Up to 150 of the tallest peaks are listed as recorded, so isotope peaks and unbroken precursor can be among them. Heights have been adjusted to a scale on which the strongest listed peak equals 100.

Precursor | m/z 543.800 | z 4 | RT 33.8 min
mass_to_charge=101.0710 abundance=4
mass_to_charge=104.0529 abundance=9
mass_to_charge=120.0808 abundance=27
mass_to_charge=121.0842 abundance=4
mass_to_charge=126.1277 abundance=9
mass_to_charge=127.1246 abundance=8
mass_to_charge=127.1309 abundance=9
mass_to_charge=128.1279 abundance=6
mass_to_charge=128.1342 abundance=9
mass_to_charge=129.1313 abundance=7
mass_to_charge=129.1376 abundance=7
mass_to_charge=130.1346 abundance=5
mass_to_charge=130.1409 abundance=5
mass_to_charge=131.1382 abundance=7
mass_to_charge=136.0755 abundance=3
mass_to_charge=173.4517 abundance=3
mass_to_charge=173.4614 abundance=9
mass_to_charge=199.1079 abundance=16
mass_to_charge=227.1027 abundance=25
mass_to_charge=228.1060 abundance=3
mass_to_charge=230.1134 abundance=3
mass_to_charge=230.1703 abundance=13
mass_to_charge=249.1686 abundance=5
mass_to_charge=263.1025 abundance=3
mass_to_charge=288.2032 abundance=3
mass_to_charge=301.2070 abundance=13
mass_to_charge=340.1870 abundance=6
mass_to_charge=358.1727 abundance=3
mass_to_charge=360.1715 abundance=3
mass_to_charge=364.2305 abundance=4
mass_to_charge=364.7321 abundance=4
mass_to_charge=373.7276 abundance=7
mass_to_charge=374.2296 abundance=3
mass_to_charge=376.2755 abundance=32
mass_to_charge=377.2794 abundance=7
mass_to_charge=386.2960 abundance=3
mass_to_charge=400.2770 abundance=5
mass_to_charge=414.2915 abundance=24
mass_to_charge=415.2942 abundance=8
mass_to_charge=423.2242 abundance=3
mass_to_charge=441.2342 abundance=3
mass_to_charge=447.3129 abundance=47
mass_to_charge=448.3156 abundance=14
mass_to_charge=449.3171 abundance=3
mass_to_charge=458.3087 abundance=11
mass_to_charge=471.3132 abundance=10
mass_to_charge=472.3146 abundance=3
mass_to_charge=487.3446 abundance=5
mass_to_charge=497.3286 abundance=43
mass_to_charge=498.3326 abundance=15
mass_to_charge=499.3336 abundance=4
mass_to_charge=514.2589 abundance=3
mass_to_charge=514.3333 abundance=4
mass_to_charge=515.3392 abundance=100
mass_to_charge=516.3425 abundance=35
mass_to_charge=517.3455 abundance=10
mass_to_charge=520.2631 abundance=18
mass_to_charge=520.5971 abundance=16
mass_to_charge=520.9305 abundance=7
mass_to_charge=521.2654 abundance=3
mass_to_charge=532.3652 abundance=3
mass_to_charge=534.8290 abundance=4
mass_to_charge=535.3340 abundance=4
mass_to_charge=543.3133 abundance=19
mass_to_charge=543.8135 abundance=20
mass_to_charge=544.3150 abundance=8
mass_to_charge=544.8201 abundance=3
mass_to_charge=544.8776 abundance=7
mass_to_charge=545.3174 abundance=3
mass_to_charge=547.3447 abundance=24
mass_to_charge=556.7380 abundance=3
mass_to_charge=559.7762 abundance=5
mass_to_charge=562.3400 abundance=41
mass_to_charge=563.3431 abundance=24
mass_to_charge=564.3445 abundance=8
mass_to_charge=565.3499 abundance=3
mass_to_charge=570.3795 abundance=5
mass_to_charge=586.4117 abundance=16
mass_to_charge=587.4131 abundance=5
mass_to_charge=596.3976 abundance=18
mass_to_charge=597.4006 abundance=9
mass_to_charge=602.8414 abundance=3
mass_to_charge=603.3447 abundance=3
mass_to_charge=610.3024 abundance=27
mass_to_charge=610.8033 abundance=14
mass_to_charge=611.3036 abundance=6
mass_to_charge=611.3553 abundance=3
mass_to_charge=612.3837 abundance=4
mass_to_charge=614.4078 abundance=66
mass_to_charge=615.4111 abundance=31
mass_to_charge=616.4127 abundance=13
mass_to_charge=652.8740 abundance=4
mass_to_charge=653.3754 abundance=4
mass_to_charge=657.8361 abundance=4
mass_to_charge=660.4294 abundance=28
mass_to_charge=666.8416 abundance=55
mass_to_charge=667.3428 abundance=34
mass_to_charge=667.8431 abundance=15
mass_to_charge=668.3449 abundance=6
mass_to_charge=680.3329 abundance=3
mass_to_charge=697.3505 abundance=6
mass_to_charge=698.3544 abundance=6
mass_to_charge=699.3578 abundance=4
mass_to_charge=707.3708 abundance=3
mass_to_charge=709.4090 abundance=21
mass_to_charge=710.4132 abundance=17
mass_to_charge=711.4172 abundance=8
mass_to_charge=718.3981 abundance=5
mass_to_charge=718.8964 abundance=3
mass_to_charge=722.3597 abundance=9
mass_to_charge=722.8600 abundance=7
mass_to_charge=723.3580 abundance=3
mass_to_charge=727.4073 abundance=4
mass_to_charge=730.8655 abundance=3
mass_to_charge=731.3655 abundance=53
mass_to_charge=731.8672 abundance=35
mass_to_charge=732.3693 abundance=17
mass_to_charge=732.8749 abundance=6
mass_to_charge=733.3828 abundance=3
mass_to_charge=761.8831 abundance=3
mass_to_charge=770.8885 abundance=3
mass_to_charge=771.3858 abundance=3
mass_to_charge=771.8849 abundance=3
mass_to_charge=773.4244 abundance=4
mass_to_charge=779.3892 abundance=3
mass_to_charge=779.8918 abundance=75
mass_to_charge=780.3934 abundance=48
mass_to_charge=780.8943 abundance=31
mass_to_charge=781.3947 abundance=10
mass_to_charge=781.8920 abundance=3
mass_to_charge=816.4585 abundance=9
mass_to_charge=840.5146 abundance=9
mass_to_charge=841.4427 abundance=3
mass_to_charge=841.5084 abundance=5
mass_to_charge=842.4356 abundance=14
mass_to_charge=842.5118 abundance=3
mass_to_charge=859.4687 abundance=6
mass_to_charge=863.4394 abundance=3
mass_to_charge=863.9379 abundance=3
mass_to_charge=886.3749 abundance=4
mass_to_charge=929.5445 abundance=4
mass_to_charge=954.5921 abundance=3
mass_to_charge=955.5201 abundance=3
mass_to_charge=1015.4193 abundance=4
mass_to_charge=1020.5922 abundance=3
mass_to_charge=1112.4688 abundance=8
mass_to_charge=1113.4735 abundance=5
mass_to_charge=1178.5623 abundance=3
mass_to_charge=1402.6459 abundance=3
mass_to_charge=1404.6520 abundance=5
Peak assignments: no ion series assigned
ID: no reliable match

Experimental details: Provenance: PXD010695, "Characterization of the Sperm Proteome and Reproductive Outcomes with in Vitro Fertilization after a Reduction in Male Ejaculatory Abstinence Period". Organism: Homo sapiens. Sample details: material: sperm from semen; clinical group: normal. Digestion enzyme: trypsin. Fragmentation was carried out by HCD, with Orbitrap Fusion as the instrument.